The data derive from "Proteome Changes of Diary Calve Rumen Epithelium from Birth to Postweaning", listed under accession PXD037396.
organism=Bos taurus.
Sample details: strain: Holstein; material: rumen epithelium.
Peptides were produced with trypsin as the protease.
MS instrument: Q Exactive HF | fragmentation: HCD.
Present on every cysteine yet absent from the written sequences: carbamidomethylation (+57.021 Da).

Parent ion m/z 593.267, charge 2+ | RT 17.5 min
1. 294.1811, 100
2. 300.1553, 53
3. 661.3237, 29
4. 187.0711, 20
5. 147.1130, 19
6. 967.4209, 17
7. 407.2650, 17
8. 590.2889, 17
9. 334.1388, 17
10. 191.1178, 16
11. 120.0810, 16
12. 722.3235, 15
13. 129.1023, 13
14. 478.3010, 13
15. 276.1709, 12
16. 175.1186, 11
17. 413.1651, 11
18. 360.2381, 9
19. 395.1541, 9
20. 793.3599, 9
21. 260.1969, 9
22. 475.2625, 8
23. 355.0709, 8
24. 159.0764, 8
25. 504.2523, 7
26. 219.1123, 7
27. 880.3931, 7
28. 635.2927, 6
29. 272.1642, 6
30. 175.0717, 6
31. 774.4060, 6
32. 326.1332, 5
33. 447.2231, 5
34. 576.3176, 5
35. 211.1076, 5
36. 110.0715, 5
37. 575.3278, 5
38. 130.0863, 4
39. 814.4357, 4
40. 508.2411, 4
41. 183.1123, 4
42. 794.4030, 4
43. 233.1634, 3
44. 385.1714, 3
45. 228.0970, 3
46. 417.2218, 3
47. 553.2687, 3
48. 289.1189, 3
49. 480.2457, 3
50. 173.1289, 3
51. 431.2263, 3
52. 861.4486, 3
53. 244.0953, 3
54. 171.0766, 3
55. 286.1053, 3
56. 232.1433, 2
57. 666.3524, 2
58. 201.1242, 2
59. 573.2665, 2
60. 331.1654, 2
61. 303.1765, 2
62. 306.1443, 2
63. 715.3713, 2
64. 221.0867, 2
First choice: AFSSASMSGGAGR
P(correct): 99%
Chemical formula: C47H76N16O18S
Source protein: KRT4 protein (KRT4, A4IFP2)
Taxon: Bos taurus
Peptide ends: one end was not made by the enzyme
Residues whose order the peaks leave open: A1-F2
Assignments: Imm-F 120.0810; y1+ 175.1186; a2+ 191.1178; b2+ 219.1123; y2+ 232.1433; y3+ 303.1765; b3+ 306.1443; y5+ 417.2218; y6+ 504.2523; y7+ 635.2927; y8+ 722.3235; y9+ 793.3599; y10+ 880.3931; y11+ 967.4209